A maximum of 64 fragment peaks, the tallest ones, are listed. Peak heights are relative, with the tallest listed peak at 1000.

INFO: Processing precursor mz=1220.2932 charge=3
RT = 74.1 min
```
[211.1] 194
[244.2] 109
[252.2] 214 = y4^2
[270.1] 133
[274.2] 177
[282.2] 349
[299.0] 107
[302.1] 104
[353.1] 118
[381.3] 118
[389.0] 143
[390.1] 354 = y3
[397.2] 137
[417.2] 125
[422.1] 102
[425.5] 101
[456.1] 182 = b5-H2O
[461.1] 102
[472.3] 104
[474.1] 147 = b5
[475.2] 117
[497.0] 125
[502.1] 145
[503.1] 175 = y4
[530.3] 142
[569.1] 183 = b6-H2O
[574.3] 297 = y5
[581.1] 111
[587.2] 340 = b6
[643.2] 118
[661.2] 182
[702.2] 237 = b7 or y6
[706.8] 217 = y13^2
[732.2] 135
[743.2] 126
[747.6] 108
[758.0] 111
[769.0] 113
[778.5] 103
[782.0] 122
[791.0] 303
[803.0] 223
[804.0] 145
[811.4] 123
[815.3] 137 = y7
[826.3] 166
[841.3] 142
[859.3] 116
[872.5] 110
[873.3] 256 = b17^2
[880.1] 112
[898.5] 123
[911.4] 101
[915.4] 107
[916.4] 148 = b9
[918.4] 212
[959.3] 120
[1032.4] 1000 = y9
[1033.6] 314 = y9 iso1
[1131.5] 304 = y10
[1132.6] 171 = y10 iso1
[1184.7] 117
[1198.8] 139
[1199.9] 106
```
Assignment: LMSAAIDTLGDQLPTAFMIAADPIAVGC(cam)LQALNEK - highly likely, 90%
Mods: carbamidomethylation on C28 | Monoisotopic mass: 3657.8456 Da | Mass error: +3.3 ppm | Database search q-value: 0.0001

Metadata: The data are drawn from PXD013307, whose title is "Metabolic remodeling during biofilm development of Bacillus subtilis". The sample under study is from Bacillus subtilis subsp. subtilis NCIB 3610 = ATCC 6051 = DSM 10. The sample: strain: NCIB 3610; material: pellicle biofilm cells; time: 28 h. The proteins underwent trypsin digestion. Fragmentation was done with HCD. Expect fragment mass errors of up to 0.5 m/z.